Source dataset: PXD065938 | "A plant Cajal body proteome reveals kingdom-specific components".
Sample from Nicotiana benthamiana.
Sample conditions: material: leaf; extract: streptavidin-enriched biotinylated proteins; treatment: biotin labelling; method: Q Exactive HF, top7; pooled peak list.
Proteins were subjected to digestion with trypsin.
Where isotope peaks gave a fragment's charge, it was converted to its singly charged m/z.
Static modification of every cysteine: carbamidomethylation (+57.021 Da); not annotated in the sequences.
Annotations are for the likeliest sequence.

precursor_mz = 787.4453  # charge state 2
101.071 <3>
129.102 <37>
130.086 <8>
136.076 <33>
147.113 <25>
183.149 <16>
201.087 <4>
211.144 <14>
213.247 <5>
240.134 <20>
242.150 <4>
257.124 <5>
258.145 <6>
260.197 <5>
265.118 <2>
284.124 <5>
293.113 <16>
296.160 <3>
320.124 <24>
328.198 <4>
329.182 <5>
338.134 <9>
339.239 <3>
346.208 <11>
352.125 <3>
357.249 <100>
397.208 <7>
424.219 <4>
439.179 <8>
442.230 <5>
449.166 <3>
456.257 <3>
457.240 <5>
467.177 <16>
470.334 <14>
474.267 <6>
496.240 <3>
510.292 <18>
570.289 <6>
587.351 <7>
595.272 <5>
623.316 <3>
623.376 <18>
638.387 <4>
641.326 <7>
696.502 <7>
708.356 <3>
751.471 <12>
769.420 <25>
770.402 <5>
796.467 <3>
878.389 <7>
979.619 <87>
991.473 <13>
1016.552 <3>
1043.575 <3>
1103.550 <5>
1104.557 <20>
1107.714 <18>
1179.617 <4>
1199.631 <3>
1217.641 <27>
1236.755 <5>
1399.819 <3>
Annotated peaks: y1 at 147.113 | y2 at 260.197 | y3 at 357.249 | y4 at 470.334 | y6 at 696.502 | y9 at 979.619 | y10 at 1107.714 | y11 at 1236.755 | y12 at 1399.819 | b3 at 338.134 | b4 at 467.177 | b5 at 595.272 | b8 at 878.389 | b9 at 991.473 | b9^2+ at 496.240 | b10 at 1104.557 | b11 at 1217.641 | y1-H2O at 129.102 | y1-NH3 at 130.086 | y3-H2O at 339.239 | b3-H2O at 320.124 | b4-H2O at 449.166 | b11-H2O at 1199.631 | a4 at 439.179 | internal IP-CO at 183.149 | internal IP at 211.144 | internal EK-H2O at 240.134 | internal EK at 258.145 | internal YE-CO at 265.118 | internal PAD at 284.124 | internal YE at 293.113 | internal PADL at 397.208 | internal PADLI at 510.292 | internal PADLII at 623.376 | imm(Y) at 136.076
Shortlist:
1. SSYEKPADLIIPIK	firm, 99%
Modifications: none; Precursor mass error: -0.2 ppm; Matched intensity: 79%; Cleavages seen: 10 of 13; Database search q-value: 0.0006; From protein: Peptide-N4-(N-acetyl-beta- glucosaminyl)asparagine amidase A-like (LOC104220039, A0A1U7W3D8)